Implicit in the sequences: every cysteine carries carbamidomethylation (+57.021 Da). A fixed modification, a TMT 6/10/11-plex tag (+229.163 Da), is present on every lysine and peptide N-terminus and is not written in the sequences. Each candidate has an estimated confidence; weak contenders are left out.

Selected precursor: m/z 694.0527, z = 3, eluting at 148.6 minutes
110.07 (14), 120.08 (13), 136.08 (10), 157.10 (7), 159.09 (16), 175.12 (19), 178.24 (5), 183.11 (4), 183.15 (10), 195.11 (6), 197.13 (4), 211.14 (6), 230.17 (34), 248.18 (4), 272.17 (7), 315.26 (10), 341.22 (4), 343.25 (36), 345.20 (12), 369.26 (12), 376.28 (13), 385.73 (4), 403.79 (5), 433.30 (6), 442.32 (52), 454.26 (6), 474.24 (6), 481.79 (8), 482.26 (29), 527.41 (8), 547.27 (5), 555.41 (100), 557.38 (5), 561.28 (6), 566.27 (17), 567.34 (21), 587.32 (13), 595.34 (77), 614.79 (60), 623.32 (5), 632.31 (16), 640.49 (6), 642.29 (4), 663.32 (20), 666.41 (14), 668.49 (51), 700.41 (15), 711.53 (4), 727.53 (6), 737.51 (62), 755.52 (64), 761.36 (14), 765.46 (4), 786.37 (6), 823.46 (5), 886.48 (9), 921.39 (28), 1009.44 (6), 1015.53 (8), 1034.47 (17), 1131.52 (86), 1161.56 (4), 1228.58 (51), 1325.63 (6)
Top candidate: IVLISPPPLCEAAWER [99%]
Modifications: only the fixed ones | Calculated monoisotopic mass: 2079.1390 Da | Mass error: -1.3 ppm | Bonds covered: 13 of 15 | Protein's organism: Felis catus | Order not fixed by the main ion series: A13-E15
Fragment matches:
110.07 14 unknown
120.08 13 unknown
136.08 10 unknown
157.10 7 unknown
159.09 16 imm W
175.12 19 y1
178.24 5 unknown
183.11 4 unknown
183.15 10 PL-CO internal
195.11 6 PP internal
197.13 4 unknown
211.14 6 PL internal
230.17 34 cleaved tag
248.18 4 unknown
272.17 7 unknown
315.26 10 a1
341.22 4 unknown
343.25 36 b1
345.20 12 unknown
369.26 12 unknown
376.28 13 unknown
385.73 4 unknown
403.79 5 unknown
433.30 6 unknown
442.32 52 b2
454.26 6 unknown
474.24 6 unknown
481.79 8 unknown
482.26 29 unknown
527.41 8 a3
547.27 5 unknown
555.41 100 b3
557.38 5 unknown
561.28 6 y4
566.27 17 y9++
567.34 21 unknown
587.32 13 unknown
595.34 77 unknown
614.79 60 y10++
623.32 5 unknown
632.31 16 y5
640.49 6 a4
642.29 4 PLCEAA internal
663.32 20 y11++
666.41 14 unknown
668.49 51 b4
700.41 15 unknown
711.53 4 unknown
727.53 6 a5
737.51 62 b5-H2O
755.52 64 b5
761.36 14 y6
765.46 4 unknown
786.37 6 unknown
823.46 5 unknown
886.48 9 unknown
921.39 28 y7
1009.44 6 unknown
1015.53 8 unknown
1034.47 17 y8
1131.52 86 y9
1161.56 4 unknown
1228.58 51 y10
1325.63 6 y11

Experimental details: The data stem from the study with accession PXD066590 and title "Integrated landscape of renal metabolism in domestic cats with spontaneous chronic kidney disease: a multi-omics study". Derived from Felis catus. Conditions of this sample: material: kidney medulla. Proteolysis was carried out with trypsin. Acquisition instrument: Orbitrap Fusion Lumos.